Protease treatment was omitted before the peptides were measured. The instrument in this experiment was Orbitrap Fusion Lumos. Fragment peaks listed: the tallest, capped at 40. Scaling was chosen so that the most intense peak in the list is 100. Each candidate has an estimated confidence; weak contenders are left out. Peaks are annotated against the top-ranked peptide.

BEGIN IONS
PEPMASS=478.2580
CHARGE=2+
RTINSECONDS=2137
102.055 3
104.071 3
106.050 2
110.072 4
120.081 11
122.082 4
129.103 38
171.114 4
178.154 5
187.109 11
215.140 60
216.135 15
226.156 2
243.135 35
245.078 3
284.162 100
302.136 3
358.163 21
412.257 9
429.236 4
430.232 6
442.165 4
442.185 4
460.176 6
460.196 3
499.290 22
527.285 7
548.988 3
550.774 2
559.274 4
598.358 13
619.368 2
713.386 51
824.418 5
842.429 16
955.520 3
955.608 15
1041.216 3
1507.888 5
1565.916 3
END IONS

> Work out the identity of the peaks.
m/z 187.11: y(2)+ +PA
m/z 284.16: y(3)+ +P
m/z 412.26: y(4)+ +K
m/z 499.29: y(5)+ +S
m/z 598.36: y(6)+ +V
m/z 713.39: y(7)+ +D
m/z 842.43: y(8)+ +E
m/z 243.14: b(2)+ +LE
m/z 358.16: b(3)+ +D
m/z 824.42: y(8)-H2O+
m/z 215.14: a(2)+
m/z 955.52: prec+
m/z 216.14: internal-SK
m/z 226.16: internal-KP
m/z 245.08: internal-ED
m/z 302.14: internal-DVS
m/z 430.23: internal-DVSK
m/z 102.06: immonium E

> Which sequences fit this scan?
LEDVSKPPA
Certainty: confident, 99%

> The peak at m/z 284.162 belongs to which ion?
The peak at m/z 284.162 belongs to y(3)+, i.e. the last 3 residues (PPA), charge 1+.